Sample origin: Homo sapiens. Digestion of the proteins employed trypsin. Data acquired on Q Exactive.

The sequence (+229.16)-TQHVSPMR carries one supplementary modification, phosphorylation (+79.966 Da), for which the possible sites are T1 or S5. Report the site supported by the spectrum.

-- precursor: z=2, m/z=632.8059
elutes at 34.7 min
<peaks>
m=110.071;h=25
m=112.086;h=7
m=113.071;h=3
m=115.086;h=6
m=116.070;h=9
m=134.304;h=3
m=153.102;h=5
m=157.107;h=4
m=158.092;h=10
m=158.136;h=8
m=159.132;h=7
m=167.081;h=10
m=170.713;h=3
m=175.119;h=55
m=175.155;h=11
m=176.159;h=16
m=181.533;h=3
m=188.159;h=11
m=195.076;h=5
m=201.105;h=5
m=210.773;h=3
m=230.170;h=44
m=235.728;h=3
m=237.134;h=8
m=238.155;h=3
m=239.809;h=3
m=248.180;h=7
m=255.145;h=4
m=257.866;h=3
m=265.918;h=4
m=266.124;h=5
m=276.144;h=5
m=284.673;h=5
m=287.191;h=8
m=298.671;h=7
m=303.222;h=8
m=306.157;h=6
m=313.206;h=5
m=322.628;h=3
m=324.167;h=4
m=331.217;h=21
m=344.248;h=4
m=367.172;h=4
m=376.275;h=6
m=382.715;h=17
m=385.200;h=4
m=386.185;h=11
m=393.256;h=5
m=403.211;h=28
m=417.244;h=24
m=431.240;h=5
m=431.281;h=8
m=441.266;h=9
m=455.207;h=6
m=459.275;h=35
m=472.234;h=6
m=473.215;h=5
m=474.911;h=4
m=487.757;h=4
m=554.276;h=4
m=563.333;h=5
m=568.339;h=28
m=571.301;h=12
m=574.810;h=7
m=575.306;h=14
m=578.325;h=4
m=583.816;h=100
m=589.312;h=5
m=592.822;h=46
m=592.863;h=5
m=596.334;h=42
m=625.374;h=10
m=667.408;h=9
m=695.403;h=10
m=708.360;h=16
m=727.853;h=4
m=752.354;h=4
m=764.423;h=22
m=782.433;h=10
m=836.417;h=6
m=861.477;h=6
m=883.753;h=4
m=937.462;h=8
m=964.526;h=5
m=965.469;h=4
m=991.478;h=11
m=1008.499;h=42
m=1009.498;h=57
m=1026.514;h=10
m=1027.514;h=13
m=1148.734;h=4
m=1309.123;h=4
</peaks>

Ion(s) b1 at 331.217, b2 at 459.275 and b3 at 596.334: match for S5, no match for T1. (+229.16)-TQHVS(+79.97)PMR, with S5 as the site.

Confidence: almost certain
Peak assignments:
y1	175.119
y2	306.157
y3	403.211
b1	331.217
b2	459.275
b3	596.334
b4	695.403
y1-18	157.107
y1-17	158.092
y3-18	385.200
y3-17	386.185
y4-98	472.234
y5-98	571.301
y6-98	708.360
y7-98	836.417
b2-18	441.266
b3-18	578.325
b5-98	764.423
b5-98^2+	382.715
b6-98	861.477
b6-98^2+	431.240
a1	303.222
a2	431.281
a3	568.339
a4	667.408
p-98^2+	583.816
int. HV	237.134
int. QH	266.124
Imm-H	110.071
Imm-R-17	112.086
whole tag	230.170